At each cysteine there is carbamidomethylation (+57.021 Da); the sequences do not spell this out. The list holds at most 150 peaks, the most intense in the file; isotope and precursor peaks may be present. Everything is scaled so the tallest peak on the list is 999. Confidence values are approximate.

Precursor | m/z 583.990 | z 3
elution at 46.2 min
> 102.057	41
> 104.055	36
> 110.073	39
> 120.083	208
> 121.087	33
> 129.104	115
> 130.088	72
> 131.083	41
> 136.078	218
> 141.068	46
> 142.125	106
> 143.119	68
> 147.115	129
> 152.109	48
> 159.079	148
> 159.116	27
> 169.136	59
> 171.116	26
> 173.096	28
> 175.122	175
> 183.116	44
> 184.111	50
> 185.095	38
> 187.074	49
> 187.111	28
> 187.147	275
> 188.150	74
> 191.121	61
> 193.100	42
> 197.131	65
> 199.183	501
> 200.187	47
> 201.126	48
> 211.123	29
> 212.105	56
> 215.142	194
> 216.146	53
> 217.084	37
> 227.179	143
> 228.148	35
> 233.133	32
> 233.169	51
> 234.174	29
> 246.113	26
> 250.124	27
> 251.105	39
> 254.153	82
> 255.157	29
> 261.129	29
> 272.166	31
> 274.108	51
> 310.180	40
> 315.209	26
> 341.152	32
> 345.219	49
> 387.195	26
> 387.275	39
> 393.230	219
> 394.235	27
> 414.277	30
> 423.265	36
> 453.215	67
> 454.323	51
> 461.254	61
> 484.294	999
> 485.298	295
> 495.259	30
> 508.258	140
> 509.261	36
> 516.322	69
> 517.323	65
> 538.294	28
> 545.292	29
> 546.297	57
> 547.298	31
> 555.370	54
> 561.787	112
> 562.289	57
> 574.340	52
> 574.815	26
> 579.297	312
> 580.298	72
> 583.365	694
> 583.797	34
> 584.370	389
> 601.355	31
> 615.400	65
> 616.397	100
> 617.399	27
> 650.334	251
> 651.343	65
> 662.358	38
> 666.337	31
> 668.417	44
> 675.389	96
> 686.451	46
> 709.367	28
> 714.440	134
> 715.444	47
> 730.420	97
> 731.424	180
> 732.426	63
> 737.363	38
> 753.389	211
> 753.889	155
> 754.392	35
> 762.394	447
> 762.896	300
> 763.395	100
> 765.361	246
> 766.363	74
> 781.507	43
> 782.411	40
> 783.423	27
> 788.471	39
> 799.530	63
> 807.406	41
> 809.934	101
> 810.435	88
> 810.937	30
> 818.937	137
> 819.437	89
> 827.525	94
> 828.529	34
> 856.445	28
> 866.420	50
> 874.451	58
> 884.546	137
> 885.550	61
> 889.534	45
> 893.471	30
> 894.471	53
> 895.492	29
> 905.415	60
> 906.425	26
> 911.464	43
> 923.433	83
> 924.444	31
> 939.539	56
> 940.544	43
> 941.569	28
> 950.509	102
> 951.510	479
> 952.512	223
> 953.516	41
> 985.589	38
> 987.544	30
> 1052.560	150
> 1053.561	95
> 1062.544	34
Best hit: IIARPYLGTN(deam)AADFAR, very high
Modified residues: deamidation on N10 | Explained intensity: 51% | Bonds covered: 12 of 15 | Source protein: Phosphopentomutase (deoB, A0A1D2KBN2) | Protein positions: 195-210 | Taxon: Brochothrix thermosphacta
Assigned peaks: 120.083 is immonium F; 121.087 is immonium F isotope; 131.083 is GT-CO internal; 136.078 is immonium Y; 141.068 is GT-H2O internal; 143.119 is LG-CO internal; 159.079 is GT internal; 171.116 is LG internal; 175.122 is y1+; 187.074 is N(deam)A internal; 199.183 is a2+; 200.187 is a2+ isotope; 217.084 is TN(deam) internal; 227.179 is b2+; 228.148 is y2-H2O+; 233.133 is PY-CO internal; 254.153 is LGT-H2O internal; 255.157 is LGT-H2O internal isotope; 261.129 is PY internal; 272.166 is LGT internal; 274.108 is GTN(deam) internal; 387.195 is LGTN(deam) internal; 393.230 is y3+; 394.235 is y3+ isotope; 453.215 is y9-H2O++; 454.323 is b4+; 484.294 is b9-H2O++; 508.258 is y4+; 509.261 is y4+ isotope; 546.297 is y15+++; 579.297 is y5+; 580.298 is y5+ isotope; 650.334 is y6+; 651.343 is y6+ isotope; 714.440 is b6+; 715.444 is b6+ isotope; 753.389 is y14-H2O++; 753.889 is y14-H2O++ isotope; 754.392 is y14-H2O++ 2nd isotope; 762.394 is y14++; 762.896 is y14++ isotope; 763.395 is y14++ 2nd isotope; 765.361 is y7+; 766.363 is y7+ isotope; 799.530 is a7+; 809.934 is y15-H2O++; 810.435 is y15-H2O++ isotope; 810.937 is y15-H2O++ 2nd isotope; 818.937 is y15++; 819.437 is y15++ isotope; 827.525 is b7+; 828.529 is b7+ isotope; 866.420 is y8+; 884.546 is b8+; 885.550 is b8+ isotope; 905.415 is y9-H2O+; 906.425 is y9-H2O+ isotope; 923.433 is y9+; 924.444 is y9+ isotope; 985.589 is b9+

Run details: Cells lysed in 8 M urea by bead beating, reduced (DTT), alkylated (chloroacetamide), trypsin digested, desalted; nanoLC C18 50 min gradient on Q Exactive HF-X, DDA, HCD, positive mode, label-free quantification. Sample conditions: material: bacterial cells; medium: meat simulation medium; time: exponential growth phase. The proteins underwent trypsin digestion. Spectra were acquired by HCD fragmentation; the instrument was Q Exactive HF-X.